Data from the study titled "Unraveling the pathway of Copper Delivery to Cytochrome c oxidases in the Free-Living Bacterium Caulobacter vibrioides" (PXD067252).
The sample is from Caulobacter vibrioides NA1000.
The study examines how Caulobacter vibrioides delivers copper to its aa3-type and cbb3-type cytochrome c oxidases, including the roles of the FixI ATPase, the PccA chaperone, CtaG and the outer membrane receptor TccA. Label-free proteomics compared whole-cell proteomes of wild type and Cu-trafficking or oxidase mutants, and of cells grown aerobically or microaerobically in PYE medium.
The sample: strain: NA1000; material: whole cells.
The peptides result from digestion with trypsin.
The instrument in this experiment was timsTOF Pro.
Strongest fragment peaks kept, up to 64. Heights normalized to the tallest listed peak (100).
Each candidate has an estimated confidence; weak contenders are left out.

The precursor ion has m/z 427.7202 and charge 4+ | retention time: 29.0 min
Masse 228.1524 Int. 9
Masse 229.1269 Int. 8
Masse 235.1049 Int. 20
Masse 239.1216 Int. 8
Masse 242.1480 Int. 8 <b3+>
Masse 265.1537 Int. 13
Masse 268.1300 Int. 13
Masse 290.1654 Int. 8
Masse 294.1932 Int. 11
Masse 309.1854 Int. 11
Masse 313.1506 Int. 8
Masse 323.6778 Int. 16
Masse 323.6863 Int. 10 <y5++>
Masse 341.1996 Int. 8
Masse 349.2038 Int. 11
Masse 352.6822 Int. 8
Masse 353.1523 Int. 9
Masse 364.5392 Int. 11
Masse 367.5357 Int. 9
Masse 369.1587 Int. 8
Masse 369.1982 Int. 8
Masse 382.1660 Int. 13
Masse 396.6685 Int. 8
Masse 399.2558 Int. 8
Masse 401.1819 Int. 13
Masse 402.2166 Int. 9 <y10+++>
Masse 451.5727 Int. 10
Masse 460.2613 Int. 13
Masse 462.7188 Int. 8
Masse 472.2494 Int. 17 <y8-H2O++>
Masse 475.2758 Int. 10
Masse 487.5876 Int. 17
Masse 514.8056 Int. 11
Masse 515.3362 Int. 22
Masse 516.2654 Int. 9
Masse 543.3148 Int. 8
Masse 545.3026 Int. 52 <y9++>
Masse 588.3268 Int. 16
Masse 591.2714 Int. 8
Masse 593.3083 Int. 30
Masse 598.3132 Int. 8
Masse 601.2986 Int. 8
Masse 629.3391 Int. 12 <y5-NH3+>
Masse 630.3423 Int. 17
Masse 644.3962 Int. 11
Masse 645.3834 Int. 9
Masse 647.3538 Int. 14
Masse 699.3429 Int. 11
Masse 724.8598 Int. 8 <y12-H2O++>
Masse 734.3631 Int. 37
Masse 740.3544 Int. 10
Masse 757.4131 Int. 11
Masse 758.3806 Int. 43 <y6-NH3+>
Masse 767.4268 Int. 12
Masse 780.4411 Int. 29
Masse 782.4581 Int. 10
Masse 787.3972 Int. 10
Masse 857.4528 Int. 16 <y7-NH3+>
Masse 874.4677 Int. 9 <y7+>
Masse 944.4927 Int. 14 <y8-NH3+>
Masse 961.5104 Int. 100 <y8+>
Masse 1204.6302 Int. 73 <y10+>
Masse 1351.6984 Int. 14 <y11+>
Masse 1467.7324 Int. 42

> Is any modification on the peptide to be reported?
Negative.

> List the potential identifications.
IGADFDKSVESIRDR
Estimated confidence: 99%

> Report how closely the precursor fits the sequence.
The computed m/z is 427.7220; the error is therefore -4.1 ppm.

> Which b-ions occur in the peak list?
b3.

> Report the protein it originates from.
Elongation factor G (fusA, B8H414), residues 140 to 154.